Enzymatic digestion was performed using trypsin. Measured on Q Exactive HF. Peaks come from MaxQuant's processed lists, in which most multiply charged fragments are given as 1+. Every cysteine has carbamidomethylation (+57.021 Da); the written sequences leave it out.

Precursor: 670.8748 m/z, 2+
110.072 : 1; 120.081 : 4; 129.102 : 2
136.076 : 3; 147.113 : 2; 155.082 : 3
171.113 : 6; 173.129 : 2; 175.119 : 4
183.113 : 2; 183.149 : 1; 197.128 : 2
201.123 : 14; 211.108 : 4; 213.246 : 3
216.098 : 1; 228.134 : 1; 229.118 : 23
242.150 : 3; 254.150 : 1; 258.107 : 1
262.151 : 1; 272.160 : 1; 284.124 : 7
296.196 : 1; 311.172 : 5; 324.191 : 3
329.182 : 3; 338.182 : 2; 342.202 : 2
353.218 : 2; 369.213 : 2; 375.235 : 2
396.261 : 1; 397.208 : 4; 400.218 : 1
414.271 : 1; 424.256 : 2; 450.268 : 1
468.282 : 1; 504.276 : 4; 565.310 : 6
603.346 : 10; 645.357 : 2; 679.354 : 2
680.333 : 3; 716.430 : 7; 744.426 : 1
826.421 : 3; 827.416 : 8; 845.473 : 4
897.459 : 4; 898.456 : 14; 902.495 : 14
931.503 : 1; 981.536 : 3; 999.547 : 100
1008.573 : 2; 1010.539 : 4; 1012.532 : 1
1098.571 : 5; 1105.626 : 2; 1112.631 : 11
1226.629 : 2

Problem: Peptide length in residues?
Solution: Its length is 12 residues.

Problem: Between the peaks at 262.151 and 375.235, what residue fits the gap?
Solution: The distance between the peaks is 113.084, which fits the residue mass of leucine or isoleucine (L/I), 113.084.

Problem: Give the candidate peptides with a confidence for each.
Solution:
1) EVLPGEIVEISR: confident, 99%

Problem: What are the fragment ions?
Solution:
| m/z | ion |
|---|---|
| 155.082 | int. PG |
| 175.119 | y1+ |
| 201.123 | a2+ |
| 211.108 | b2-H2O+ |
| 229.118 | b2+ |
| 262.151 | y2+ |
| 284.124 | int. PGE |
| 324.191 | b3-H2O+ |
| 342.202 | b3+ |
| 375.235 | y3+ |
| 397.208 | int. LPGE |
| 504.276 | y4+ |
| 603.346 | y5+ |
| 716.430 | y6+ |
| 845.473 | y7+ |
| 902.495 | y8+ |
| 981.536 | y9-H2O+ |
| 999.547 | y9+ |
| 1112.631 | y10+ |